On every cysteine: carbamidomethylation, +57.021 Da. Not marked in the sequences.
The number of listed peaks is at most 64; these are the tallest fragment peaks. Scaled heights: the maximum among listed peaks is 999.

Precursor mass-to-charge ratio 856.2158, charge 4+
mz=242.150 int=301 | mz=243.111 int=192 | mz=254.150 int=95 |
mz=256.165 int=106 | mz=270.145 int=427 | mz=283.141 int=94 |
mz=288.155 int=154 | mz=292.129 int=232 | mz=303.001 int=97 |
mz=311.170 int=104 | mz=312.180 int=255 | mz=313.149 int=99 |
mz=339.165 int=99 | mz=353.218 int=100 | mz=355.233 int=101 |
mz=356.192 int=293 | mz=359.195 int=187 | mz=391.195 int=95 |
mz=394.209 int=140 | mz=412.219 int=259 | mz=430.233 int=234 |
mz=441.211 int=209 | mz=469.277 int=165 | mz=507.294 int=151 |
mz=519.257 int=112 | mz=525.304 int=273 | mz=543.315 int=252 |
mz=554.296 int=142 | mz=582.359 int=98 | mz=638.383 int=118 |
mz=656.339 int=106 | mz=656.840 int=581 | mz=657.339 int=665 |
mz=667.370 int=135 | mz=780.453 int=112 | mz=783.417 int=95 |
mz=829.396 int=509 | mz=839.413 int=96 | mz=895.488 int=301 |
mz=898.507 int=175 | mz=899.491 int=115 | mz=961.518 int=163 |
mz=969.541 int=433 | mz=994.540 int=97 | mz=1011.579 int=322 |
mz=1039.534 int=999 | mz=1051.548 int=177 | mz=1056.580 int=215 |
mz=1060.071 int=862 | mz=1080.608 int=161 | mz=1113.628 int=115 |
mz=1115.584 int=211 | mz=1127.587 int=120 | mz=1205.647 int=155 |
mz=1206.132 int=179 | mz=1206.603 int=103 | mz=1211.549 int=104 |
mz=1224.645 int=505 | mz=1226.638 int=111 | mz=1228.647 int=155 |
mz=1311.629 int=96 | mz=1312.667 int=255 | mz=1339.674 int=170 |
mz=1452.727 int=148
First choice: STVAALLQNLYQPTGGQLLLDGKPLPQYEHR as its M+1 isotope 90%
Modifications: none | Molecular formula: C154H246N42O46 | Monoisotopic mass: 3419.8201 Da | Species: Homo sapiens
Annotation:
ion	m/z
int. LQ	242.150
int. QN	243.111
int. AAL	256.165
b3-H2O	270.145
b3	288.155
int. YQ	292.129
y2	312.180
int. PTGG	313.149
int. LLQ	355.233
int. LQN	356.192
b4	359.195
int. NLY	391.195
b5-H2O	412.219
b5	430.233
int. PTGGQ	441.211
int. LLQN	469.277
int. QNLY	519.257
b6-H2O	525.304
b6	543.315
int. PTGGQL	554.296
b7-H2O	638.383
y13++	783.417
y6	829.396
y15-NH3++	895.488
b9	898.507
b10-NH3	994.540
b10	1011.579
y8	1039.534
y19-NH3++	1051.548
y19++	1060.071
y20-NH3++	1115.584
y21++	1205.647
y10	1224.645
y11	1339.674

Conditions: Sample: Homo sapiens. Conditions of this sample: material: cell line; strain: COV318. The protein sample was treated with trypsin for digestion. Fragmentation technique: HCD.